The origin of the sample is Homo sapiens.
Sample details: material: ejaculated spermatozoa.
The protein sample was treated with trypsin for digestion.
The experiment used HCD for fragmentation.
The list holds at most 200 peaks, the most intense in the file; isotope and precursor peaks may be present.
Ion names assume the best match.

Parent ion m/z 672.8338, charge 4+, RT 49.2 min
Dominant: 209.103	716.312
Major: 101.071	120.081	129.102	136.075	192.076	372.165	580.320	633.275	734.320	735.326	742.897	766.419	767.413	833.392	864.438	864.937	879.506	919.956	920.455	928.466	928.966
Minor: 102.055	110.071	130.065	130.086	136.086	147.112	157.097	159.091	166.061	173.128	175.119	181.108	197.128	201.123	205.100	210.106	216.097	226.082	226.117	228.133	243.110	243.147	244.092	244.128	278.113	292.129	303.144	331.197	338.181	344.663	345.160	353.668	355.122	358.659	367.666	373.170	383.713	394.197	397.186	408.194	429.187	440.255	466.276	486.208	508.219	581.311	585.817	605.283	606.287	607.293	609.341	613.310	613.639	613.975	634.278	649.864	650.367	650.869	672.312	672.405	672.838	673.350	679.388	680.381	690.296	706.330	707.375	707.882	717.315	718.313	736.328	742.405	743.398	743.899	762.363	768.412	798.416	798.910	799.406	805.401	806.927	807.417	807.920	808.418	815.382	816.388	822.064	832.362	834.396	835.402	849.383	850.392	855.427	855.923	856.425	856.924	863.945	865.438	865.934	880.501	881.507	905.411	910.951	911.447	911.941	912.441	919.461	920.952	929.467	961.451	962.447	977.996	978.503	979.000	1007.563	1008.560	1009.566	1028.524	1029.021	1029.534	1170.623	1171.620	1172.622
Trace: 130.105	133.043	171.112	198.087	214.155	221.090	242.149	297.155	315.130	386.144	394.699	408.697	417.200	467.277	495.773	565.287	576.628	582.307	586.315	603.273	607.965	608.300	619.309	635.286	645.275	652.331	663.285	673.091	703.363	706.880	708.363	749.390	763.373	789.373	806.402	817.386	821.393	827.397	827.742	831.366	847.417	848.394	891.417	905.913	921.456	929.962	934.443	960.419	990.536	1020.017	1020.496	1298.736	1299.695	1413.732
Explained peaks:
m/z 175.119: y1+ +R
m/z 338.181: y2+ +Y
m/z 466.276: y3+ +K
m/z 580.320: y4+ +N
m/z 679.388: y5+ +V
m/z 766.419: y6+ +S
m/z 383.713: y6++
m/z 879.506: y7+ +I
m/z 440.255: y7++
m/z 1007.563: y8+ +Q
m/z 1170.623: y9+ +Y
m/z 585.817: y9++
m/z 649.864: y10++ +K
m/z 707.375: y11++ +N[+0.9840]
m/z 742.897: y12++ +A
m/z 807.417: y13++ +E
m/z 864.438: y14++ +N
m/z 576.628: y14+++
m/z 928.466: y15++ +Q
m/z 619.309: y15+++
m/z 977.996: y16++ +V
m/z 652.331: y16+++
m/z 1028.524: y17++ +T
m/z 209.103: b2+ +AH
m/z 372.165: b3+ +Y
m/z 429.187: b4+ +G
m/z 486.208: b5+ +G
m/z 633.275: b6+ +F
m/z 734.320: b7+ +T
m/z 367.666: b7++
m/z 833.392: b8+ +V
m/z 417.200: b8++
m/z 961.451: b9+ +Q
m/z 905.411: b16++
m/z 749.390: y6-NH3+
m/z 990.536: y8-NH3+
m/z 495.773: y8-NH3++
m/z 798.416: y13-H2O++
m/z 855.427: y14-H2O++
m/z 855.923: y14-NH3++
m/z 919.461: y15-H2O++
m/z 919.956: y15-NH3++
m/z 1020.017: y17-NH3++
m/z 716.312: b7-H2O+
m/z 358.659: b7-H2O++
m/z 815.382: b8-H2O+
m/z 408.194: b8-H2O++
m/z 181.108: a2+
m/z 605.283: a6+
m/z 706.330: a7+
m/z 805.401: a8+
m/z 672.838: precursor++++
m/z 173.128: int(TV-CO)
m/z 201.123: int(TV)
m/z 214.155: int(QI-CO)
m/z 216.097: int(NE-CO)
m/z 221.090: int(YG)
m/z 226.082: int(NE-H2O)
m/z 228.133: int(VQ)
m/z 242.149: int(QI)
m/z 243.110: int(QN)
m/z 243.147: int(NK)
m/z 244.092: int(NE)
m/z 244.128: int(N[+0.9840]K)
m/z 278.113: int(YGG)
m/z 292.129: int(YQ)
m/z 315.130: int(NEA)
m/z 101.071: imm(Q)
m/z 102.055: imm(E)
m/z 110.071: imm(H)
m/z 120.081: imm(F)
m/z 136.075: imm(Y)
m/z 210.106: b2+ iso1
m/z 373.170: b3+ iso1
m/z 408.697: b8-H2O++ iso1
m/z 467.277: y3+ iso1
m/z 586.315: y9++ iso1
m/z 606.287: a6+ iso1
m/z 634.278: b6+ iso1
m/z 635.286: b6+ iso2
m/z 650.367: y10++ iso1
m/z 650.869: y10++ iso2
m/z 673.091: precursor++++ iso1
m/z 707.882: y11++ iso1
m/z 717.315: b7-H2O+ iso1
m/z 718.313: b7-H2O+ iso2
m/z 735.326: b7+ iso1
m/z 736.328: b7+ iso2
m/z 743.398: y12++ iso1
m/z 743.899: y12++ iso2
m/z 798.910: y13-H2O++ iso1
m/z 799.406: y13-H2O++ iso2
m/z 806.402: a8+ iso1
m/z 807.920: y13++ iso1
m/z 808.418: y13++ iso2
m/z 816.388: b8-H2O+ iso1
m/z 817.386: b8-H2O+ iso2
m/z 834.396: b8+ iso1
m/z 835.402: b8+ iso2
m/z 856.425: y14-NH3++ iso1
m/z 856.924: y14-NH3++ iso2
m/z 864.937: y14++ iso1
m/z 865.438: y14++ iso2
m/z 865.934: y14++ iso3
m/z 905.913: b16++ iso1
m/z 920.455: y15-NH3++ iso1
m/z 920.952: y15-NH3++ iso2
m/z 921.456: y15-NH3++ iso3
m/z 928.966: y15++ iso1
m/z 929.467: y15++ iso2
m/z 929.962: y15++ iso3
m/z 962.447: b9+ iso1
m/z 978.503: y16++ iso1
m/z 979.000: y16++ iso2
m/z 1008.560: y8+ iso1
m/z 1009.566: y8+ iso2
m/z 1029.021: y17++ iso1
m/z 1171.620: y9+ iso1
m/z 1172.622: y9+ iso2
Top hit: AHYGGFTVQNEAN[+0.9840]KYQISVNKYR
Confidence in the match: 0.99
Close rivals: none close
Modified residues: deamidation on N13
Molecular formula: C120H178N34O37
Calculated monoisotopic mass: 2687.3092 Da
Error: -1.2 ppm
Bond coverage: 21 of 22
From protein: Fibrinogen beta chain (FGB, P02675)
Position in protein: 354-376
Taxon: Homo sapiens
Neutral mass: 2687.306 Da
Residues whose order the peaks leave open: A1-H2